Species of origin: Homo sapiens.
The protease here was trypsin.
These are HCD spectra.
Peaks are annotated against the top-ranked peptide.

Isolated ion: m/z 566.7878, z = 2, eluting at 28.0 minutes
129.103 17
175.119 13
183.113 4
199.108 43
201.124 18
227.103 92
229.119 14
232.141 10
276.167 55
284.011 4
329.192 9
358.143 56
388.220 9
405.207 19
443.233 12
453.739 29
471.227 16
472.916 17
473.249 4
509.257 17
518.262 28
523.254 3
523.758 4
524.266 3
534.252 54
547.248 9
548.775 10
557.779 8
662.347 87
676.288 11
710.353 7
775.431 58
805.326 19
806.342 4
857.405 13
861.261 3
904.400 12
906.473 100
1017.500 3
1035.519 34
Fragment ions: 175.119 [y1+ +R]; 276.167 [y2+ +T]; 405.207 [y3+ +E]; 534.252 [y4+ +E]; 662.347 [y5+ +K]; 775.431 [y6+ +L]; 388.220 [y6++]; 906.473 [y7+ +M]; 453.739 [y7++]; 1035.519 [y8+ +E]; 518.262 [y8++]; 227.103 [b2+ +PE]; 358.143 [b3+ +M]; 471.227 [b4+ +L]; 857.405 [b7+ +KEE]; 1017.500 [y8-H2O+]; 509.257 [y8-H2O++]; 710.353 [b6-H2O+]; 199.108 [a2+]; 443.233 [a4+]; 557.779 [precursor-H2O++]
Potential peptides:
#1 PEMLKEETR, 99%
PTMs: none
Precursor error: +1.4 ppm
Order not shown by the fragments: none